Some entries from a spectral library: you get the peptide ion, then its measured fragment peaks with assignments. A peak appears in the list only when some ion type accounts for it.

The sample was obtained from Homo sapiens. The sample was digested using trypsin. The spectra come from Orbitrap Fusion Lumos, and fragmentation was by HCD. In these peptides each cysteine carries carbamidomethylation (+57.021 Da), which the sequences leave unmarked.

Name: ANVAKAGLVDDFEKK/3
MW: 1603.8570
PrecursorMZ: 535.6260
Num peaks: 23
120.08 184 immonium F
129.10 999 y1-18
130.09 135 y1-17
147.11 248 y1
158.09 73 a2
169.06 150 b2-17
186.09 384 b2
242.15 150 int AGL
275.21 196 y2
285.16 76 b3
370.24 109 int VAKA
551.32 104 y4
561.30 108 y10^2
625.34 182 y11^2
660.86 417 y12^2
666.35 185 y5
710.39 443 y13^2
725.43 134 b8
767.41 143 y14^2
781.37 387 y6
880.44 209 y7
1050.55 110 y9
1121.60 131 y10
Match probability: 0.99

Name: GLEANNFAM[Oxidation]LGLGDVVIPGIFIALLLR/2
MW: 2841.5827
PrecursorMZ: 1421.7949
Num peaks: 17
120.08 82 immonium F
175.12 123 y1
582.26 58 b6-17
585.41 61 y5
746.35 84 b7
800.35 75 b8-17
845.56 91 y7
1077.50 99 b10
1112.72 999 y10
1225.81 263 y11
1324.88 264 y12
1423.93 107 y13
1538.96 79 y14
1595.99 446 y15
1709.06 77 y16
1766.09 402 y17
1879.19 169 y18
Match probability: 0.99

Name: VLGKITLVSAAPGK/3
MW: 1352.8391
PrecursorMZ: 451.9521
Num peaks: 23
129.10 999 y1-18
130.09 204 y1-17
147.11 303 y1
185.16 476 a2
186.12 227 y2-18
204.13 61 y2
213.16 152 b2
240.13 61 int AAP
283.17 85 y3-18
299.21 109 int LGK
301.19 940 y3
372.22 243 y4
443.26 186 y5
530.29 616 y6
571.35 124 y12^2
584.41 60 a6
594.39 60 b6-18
612.41 179 b6
629.37 209 y7
707.48 67 b7-18
725.49 308 b7
843.49 138 y9
956.58 126 y10
Match probability: 0.99

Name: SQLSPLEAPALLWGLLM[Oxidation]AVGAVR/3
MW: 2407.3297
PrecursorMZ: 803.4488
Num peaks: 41
159.09 829 immonium W
169.10 126 int AP
175.12 404 y1
183.15 167 int PL-28
201.12 147 int LS
211.14 191 int PL
216.10 999 b2
274.19 148 y2
282.18 224 int PAL
329.18 438 b3
340.19 148 int PLE
345.22 207 y3
357.19 104 int LWG
395.26 106 int PALL
398.21 127 b4-18
402.25 742 y4
411.22 234 int PLEA
416.21 332 b4
416.74 114 y8^2
501.32 312 y5
572.35 507 y6
594.83 120 y11^2
595.33 129 y11^2 M+1
655.38 292 y7-64
719.39 647 y7
755.40 168 b7
768.47 293 y8-64
808.42 122 b8-18
826.42 289 b8
832.47 546 y8
938.58 448 y10-64
945.55 140 y9
994.52 163 b10
1002.57 891 y10
1107.60 325 b11
1124.66 302 y11-64
1188.65 559 y11
1220.69 321 b12
1301.75 246 y12
1518.91 108 y15-64
1582.93 266 y15
Match probability: 0.99